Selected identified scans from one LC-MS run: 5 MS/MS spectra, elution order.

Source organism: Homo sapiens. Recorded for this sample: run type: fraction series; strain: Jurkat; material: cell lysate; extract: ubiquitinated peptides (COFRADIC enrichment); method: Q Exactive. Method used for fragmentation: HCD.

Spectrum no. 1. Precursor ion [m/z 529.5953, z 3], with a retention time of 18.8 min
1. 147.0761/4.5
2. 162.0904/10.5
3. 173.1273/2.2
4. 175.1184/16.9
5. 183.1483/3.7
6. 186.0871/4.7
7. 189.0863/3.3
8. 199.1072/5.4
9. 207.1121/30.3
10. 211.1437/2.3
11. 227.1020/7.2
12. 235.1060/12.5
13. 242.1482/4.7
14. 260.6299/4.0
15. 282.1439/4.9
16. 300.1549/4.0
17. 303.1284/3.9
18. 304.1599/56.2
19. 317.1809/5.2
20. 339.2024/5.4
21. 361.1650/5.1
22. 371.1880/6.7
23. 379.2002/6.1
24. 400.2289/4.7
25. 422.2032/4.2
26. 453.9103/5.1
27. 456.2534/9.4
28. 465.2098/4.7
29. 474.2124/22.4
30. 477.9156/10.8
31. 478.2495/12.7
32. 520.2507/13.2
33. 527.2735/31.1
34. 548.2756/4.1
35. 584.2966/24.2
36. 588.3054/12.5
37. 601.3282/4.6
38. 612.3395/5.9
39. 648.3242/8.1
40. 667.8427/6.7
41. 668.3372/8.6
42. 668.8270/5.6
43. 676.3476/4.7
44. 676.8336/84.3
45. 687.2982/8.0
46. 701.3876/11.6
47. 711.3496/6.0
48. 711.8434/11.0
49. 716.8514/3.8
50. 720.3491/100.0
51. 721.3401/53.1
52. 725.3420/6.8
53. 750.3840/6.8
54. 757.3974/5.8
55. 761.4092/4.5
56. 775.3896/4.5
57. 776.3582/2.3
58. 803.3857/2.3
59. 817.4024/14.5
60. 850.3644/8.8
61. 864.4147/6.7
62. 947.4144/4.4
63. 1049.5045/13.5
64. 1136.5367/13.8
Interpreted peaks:
y1	175.1184
int(PL-28)	183.1483
int(GQ)	186.0871
a2	207.1121
int(PL)	211.1437
b2	235.1060
y2	304.1599
y7^2+	422.2032
y9^2+	527.2735
y10^2+	584.2966
y11^2+	648.3242
y12^2+	676.8336
y6	687.2982
y13-18^2+	711.3496
y13-17^2+	711.8434
y13^2+	720.3491
Top candidate: FSGQNPLRGPNDER
Confidence: 99%
Close rivals: none
Modified residues: none; Calculated monoisotopic mass: 1585.7597 Da; Species: Homo sapiens

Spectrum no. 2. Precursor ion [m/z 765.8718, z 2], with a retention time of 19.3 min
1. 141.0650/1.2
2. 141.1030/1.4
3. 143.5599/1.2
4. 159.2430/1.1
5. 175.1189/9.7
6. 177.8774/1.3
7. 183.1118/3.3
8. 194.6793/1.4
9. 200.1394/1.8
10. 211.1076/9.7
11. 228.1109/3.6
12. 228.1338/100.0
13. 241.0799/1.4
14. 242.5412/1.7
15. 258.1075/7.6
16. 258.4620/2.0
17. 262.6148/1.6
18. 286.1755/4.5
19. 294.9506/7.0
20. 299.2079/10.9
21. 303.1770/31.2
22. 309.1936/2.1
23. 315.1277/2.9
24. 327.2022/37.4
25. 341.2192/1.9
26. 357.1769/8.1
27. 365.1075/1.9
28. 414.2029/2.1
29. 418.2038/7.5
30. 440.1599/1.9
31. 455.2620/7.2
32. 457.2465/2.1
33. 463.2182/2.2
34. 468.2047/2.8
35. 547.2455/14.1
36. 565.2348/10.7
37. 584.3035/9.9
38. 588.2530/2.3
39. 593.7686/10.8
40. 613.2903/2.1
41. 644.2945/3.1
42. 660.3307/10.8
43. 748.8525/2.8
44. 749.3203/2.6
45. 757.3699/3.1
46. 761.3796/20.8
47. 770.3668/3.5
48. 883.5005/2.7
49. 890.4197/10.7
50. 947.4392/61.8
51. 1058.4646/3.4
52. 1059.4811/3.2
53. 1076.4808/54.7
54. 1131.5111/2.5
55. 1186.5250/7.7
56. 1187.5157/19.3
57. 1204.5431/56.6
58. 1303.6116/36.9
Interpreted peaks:
y1	175.1189
a2	200.1394
b2-17	211.1076
b2	228.1338
int(QE)	258.1075
a3	299.2079
y3	303.1770
b3-18	309.1936
int(QEG)	315.1277
b3	327.2022
int(VQE)	357.1769
y4	418.2038
b4	455.2620
y5	547.2455
b5	584.3035
y11-18^2+	593.7686
y6	660.3307
y7	761.3796
b7	770.3668
y8	890.4197
y9	947.4392
y10-18	1058.4646
y10	1076.4808
y11-18	1186.5250
y11-17	1187.5157
y11	1204.5431
y12	1303.6116
Top candidate: [Acetyl]-GKVQEGETIEDGAR
Confidence: 99%
Close rivals: none
Modified residues: acetylation on the N-terminus; Calculated monoisotopic mass: 1529.7322 Da; Species: Homo sapiens

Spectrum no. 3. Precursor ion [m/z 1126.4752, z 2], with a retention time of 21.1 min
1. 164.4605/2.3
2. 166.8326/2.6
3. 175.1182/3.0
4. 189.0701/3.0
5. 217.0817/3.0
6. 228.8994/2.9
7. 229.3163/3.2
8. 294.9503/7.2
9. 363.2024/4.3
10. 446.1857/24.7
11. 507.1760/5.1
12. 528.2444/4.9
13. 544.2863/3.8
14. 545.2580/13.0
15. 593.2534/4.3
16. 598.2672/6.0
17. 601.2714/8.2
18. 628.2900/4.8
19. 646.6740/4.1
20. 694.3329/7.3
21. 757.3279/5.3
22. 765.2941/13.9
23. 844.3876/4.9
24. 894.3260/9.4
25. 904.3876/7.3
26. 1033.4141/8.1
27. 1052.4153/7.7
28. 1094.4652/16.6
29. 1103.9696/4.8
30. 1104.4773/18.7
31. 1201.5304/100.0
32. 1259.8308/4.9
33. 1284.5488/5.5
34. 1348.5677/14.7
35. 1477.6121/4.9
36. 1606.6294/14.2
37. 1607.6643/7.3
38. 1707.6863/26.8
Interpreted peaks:
y1	175.1182
b2	217.0817
y3	363.2024
b5	446.1857
int(TEEM[Oxidation])	507.1760
b6	545.2580
y5	593.2534
y11^2+	601.2714
b7-18	628.2900
b8-18	757.3279
y7	765.2941
y8	894.3260
b9	904.3876
b10-18	1033.4141
y10	1104.4773
y11	1201.5304
y12	1348.5677
y13	1477.6121
y14	1606.6294
y15	1707.6863
Top candidate: DTSAAVTEEM[Oxidation]PPLEGDDDTSR
Confidence: 99%
Close rivals: none
Modified residues: oxidation on M10; Calculated monoisotopic mass: 2250.9434 Da

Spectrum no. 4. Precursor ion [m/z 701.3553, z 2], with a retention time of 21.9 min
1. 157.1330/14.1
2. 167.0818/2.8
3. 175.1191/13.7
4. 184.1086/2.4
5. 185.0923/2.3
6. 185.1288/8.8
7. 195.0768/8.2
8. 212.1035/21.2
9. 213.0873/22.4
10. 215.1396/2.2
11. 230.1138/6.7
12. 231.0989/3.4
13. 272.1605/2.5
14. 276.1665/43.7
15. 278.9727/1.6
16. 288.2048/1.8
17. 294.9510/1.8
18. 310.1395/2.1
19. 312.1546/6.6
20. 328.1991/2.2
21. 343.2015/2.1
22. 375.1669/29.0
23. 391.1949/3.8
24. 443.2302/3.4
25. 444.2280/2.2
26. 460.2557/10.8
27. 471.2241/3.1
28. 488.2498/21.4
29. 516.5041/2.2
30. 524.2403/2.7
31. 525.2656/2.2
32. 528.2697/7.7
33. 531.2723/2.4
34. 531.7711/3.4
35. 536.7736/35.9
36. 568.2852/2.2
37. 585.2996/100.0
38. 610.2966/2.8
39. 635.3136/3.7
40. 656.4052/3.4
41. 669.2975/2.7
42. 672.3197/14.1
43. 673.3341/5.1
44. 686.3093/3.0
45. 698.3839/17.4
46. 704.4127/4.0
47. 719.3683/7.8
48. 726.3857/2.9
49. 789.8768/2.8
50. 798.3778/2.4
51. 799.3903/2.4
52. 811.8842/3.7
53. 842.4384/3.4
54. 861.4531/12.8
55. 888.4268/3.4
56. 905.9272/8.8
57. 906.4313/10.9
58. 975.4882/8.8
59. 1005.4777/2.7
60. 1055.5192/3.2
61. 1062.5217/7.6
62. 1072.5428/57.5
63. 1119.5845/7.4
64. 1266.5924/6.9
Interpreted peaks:
y1	175.1191
int(PN-28)	184.1086
int(PN)	212.1035
b2-18	213.0873
b2	231.0989
y2	276.1665
int(PPD)	310.1395
b3-18	312.1546
int(PNY)	375.1669
y3	391.1949
y4-17	471.2241
y4	488.2498
b5-17	524.2403
y9-17^2+	528.2697
y9^2+	536.7736
y5	585.2996
b6-18	686.3093
y6	698.3839
b7-18	799.3903
y7	861.4531
y8	975.4882
y9-17	1055.5192
y9	1072.5428
Top candidate: ETVPNYLPPDTR
Confidence: 99%
Close rivals: none
Modified residues: none; Calculated monoisotopic mass: 1400.6936 Da; Species: Homo sapiens

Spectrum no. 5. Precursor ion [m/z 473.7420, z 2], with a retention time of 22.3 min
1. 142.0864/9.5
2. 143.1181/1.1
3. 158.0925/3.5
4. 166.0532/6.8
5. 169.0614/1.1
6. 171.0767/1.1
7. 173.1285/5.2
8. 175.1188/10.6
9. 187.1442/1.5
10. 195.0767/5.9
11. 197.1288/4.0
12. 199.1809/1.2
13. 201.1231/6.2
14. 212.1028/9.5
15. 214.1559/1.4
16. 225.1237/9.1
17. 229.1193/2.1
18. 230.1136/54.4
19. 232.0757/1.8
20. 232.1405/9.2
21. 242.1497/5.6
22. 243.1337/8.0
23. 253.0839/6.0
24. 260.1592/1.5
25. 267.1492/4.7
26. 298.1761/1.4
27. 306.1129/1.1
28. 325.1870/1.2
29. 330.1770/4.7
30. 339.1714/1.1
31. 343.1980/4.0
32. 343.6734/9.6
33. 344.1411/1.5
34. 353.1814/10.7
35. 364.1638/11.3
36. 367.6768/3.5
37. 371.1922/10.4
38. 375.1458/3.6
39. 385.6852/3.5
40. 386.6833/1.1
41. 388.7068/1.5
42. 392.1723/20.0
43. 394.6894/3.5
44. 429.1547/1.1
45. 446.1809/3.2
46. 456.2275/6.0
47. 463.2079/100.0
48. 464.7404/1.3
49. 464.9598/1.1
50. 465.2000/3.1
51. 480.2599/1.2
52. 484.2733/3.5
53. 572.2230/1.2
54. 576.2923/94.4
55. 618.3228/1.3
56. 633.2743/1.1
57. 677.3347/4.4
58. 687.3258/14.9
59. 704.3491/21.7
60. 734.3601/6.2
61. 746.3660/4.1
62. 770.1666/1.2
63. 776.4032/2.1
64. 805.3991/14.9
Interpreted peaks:
b1	142.0864
y1-17	158.0925
y1	175.1188
int(TQ-18)	212.1028
int(QI-28)	214.1559
b2-18	225.1237
int(TQ)	230.1136
int(AC[Carbamidomethyl])	232.0757
y2	232.1405
int(QI)	242.1497
b2	243.1337
a3	343.1980
b3-18	353.1814
b3	371.1922
y3-17	375.1458
y3	392.1723
y7-17^2+	394.6894
y4-17	446.1809
y4	463.2079
p-18^2+	464.7404
b4	484.2733
y5	576.2923
y6-17	687.3258
y6	704.3491
y7	805.3991
Top candidate: [Acetyl]-VTQIAC[Carbamidomethyl]GR
Confidence: 99%
Close rivals: none
Modified residues: acetylation on the N-terminus and carbamidomethylation on C6; Calculated monoisotopic mass: 945.4702 Da